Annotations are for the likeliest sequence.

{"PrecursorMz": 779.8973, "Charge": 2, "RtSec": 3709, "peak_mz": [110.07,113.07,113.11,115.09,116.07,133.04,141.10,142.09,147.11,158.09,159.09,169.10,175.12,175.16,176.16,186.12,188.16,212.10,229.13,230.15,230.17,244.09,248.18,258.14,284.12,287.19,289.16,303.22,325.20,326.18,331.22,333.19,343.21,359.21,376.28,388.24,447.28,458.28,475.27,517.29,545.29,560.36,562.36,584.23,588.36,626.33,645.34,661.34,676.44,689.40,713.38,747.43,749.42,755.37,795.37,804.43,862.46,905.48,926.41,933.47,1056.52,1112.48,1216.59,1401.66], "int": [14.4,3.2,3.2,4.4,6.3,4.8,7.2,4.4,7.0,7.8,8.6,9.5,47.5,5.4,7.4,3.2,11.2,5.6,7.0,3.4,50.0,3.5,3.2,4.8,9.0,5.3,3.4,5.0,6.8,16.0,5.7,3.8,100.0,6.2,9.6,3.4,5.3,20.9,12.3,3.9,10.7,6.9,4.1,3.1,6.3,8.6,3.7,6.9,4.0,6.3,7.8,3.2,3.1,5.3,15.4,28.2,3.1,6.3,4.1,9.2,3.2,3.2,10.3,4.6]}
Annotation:
mz,ion
141.10,PA-CO internal
158.09,y1-NH3
169.10,PA internal
175.12,y1
229.13,y2-NH3
230.17,tag ion
258.14,GSL internal
284.12,PAD internal
303.22,a1
325.20,y3-H2O
326.18,y3-NH3
331.22,b1
343.21,y3
388.24,b2
447.28,a3
475.27,b3
560.36,a4
588.36,b4
626.33,y6
689.40,b5
755.37,y7
804.43,b6
905.48,a7
933.47,b7
1216.59,b10
Plausible peptides: {"(tmt)-TGSLTDEPADPAR": 0.99}
Modifications: a TMT 6/10/11-plex tag on the N-terminus
Calculated mass: 1557.7838 Da
Error: -2.4 ppm
Share of listed intensity explained: 62%
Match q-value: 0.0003
From protein: Codanin-1 (CDAN1, Q8IWY9)
Position in protein: 283-295
Taxon: Homo sapiens
Measured neutral mass: 1557.780 Da
Order not shown by the fragments: P8-D10, P11-A12

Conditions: Sample organism: Homo sapiens. Conditions of this sample: strain: KKU-100; material: biliary tract cancer cells; extract: whole proteome. Proteolysis was carried out with trypsin. Spectra were acquired on Q Exactive.